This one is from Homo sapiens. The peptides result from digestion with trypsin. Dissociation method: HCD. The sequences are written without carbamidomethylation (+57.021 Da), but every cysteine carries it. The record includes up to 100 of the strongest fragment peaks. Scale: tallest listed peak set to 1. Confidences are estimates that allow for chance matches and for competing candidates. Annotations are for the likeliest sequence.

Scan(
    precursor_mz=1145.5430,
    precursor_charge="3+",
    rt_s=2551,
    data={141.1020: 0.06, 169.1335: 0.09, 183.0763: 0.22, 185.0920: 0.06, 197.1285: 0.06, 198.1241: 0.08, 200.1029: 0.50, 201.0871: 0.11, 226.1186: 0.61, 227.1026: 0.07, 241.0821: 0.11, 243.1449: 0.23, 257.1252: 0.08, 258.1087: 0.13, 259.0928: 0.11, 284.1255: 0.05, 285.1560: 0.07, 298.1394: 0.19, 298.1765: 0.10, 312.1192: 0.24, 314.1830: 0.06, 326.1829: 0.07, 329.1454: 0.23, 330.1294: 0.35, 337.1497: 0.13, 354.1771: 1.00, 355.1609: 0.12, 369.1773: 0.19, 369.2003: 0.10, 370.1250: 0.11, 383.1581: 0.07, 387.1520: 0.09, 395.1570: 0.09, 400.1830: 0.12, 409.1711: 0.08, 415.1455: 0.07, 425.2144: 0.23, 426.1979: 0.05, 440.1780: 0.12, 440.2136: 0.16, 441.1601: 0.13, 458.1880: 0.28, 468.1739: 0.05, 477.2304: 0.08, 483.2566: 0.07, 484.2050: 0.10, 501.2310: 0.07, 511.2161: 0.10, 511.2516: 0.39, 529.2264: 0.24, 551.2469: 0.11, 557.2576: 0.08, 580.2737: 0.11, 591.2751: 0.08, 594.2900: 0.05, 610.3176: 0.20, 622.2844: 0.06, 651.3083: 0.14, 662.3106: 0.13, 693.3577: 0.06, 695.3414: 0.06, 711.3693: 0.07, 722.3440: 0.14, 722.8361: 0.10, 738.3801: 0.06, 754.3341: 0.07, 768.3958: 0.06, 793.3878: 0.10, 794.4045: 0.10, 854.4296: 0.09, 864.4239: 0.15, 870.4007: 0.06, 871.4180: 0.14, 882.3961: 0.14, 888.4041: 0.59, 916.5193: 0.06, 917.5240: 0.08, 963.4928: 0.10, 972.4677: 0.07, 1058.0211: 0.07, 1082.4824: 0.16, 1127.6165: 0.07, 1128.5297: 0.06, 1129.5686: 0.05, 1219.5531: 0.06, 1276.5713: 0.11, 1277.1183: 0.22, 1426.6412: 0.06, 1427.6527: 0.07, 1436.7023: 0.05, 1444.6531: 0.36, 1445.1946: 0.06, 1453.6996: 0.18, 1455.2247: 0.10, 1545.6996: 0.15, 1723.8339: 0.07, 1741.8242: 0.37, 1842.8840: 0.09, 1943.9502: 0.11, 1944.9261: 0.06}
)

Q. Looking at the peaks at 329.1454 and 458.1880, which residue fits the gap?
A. The interval measures 129.0426 and matches glutamate (E), residue mass 129.0426.

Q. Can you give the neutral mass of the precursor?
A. Neutral mass: 3433.607 Da; formula: (m/z − 1.00728) × 3.

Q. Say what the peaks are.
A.
477.23	y4
591.28	y5 +N
662.31	y6 +A
888.40	y8 +PE
1082.48	y10 +GH
1219.55	y11 +H
1276.57	y12 +G
1444.65	y14 +PA
722.84	y14++
1545.70	y15 +T
1741.82	y17 +PV
871.42	y17++
1842.88	y18 +T
972.47	y19++ +T
1277.12	y26++
1453.70	y29++ +PQQ
200.10	b2 +AQ
329.15	b3 +E
458.19	b4 +E
529.23	b5 +A
754.33	b7 +PQ
882.40	b8 +Q
870.40	y8-H2O
1426.64	y14-H2O
1723.83	y17-H2O
1445.19	y29-NH3++
183.08	b2-NH3
312.12	b3-NH3
440.18	b4-H2O
441.16	b4-NH3
511.22	b5-H2O
501.23	a5
169.13	internal-PV-CO
197.13	internal-PV
198.12	internal-PQ-CO
201.09	internal-EA
226.12	internal-PQ
227.10	internal-PE
241.08	internal-EE-H2O
257.13	internal-QQ
258.11	internal-QE
259.09	internal-EE
285.16	internal-AAAA
298.14	internal-EAP
298.18	internal-TPV
330.13	internal-EEA
337.15	internal-QPE-H2O
354.18	internal-PQQ
355.16	internal-QPE
369.18	internal-PEAA
387.15	internal-QEE
425.21	internal-APQQ
426.20	internal-EAPQ
440.21	internal-PEAAA
511.25	internal-PEAAAA
557.26	internal-PAGHGH
580.27	internal-PQQPE
651.31	internal-PQQPEA
1427.65	y14-H2O iso1

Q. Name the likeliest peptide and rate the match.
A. AQEEAPQQPEAAAAVTTPVTPAGHGHPEANSNEK
ID confidence: very high
Alternatives: none in contention

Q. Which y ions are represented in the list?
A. y4, y5, y6, y8, y10, y11, y12, y14, y15, y17, y18, y19, y26 and y29.